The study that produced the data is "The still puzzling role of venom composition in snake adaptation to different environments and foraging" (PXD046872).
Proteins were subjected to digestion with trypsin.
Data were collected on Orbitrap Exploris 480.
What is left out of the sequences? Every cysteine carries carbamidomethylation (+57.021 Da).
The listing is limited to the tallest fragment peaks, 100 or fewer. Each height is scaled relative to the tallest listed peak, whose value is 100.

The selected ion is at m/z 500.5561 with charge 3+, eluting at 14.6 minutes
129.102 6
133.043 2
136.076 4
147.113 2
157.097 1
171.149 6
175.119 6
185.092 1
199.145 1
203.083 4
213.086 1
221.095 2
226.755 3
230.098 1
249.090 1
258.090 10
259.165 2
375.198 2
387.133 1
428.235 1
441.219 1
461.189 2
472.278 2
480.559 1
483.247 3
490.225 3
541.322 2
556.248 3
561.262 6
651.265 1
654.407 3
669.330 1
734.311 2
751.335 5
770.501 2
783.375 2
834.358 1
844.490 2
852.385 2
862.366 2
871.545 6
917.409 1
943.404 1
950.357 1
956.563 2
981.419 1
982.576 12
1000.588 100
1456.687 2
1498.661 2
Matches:
#1 VVGGDECDINEHR - 80%
Labelled peaks:
ion	m/z
immonium C(cam)	133.043
a2+	171.149
y1+	175.119
b2+	199.145
y3+	441.219
y11++	651.265
y6+	783.375
y7+	943.404